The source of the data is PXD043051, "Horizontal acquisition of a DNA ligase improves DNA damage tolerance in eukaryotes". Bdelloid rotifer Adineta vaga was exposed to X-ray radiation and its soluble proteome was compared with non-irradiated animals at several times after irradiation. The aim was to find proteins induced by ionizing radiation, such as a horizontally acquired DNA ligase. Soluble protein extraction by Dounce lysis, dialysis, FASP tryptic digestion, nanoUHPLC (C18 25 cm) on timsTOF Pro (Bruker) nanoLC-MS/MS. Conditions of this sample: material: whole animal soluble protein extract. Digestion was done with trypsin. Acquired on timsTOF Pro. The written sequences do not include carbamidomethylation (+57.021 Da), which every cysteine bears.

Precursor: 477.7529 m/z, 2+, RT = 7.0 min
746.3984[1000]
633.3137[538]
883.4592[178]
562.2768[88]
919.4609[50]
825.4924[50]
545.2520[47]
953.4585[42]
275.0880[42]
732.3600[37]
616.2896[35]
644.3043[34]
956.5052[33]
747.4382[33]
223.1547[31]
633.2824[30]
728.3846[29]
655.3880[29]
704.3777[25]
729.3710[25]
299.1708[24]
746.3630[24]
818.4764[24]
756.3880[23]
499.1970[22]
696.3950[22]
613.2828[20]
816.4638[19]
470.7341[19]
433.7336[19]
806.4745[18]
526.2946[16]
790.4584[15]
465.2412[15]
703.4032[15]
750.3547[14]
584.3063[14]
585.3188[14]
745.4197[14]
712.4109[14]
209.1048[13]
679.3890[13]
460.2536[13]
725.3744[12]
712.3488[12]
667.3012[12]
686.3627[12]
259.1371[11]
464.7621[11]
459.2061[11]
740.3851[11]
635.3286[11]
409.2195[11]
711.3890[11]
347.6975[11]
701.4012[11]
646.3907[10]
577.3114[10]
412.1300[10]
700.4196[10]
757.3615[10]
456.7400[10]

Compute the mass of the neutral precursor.
Taking the proton mass 1.00728 off the m/z and then multiplying by 2 gives 953.491 Da.

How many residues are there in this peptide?
The peptide has 8 residues.

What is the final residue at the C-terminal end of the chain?
It is arginine (R).

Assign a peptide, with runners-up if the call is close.
- AHLANCLR, probability 99%

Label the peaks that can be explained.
{"209.10": "b(2)", "299.17": "LAN internal", "459.21": "LANC internal", "545.25": "y(4)-NH3", "562.28": "y(4)", "616.29": "y(5)-NH3", "633.31": "y(5)", "667.30": "b(6)", "729.37": "y(6)-NH3", "746.40": "y(6)", "883.46": "y(7)"}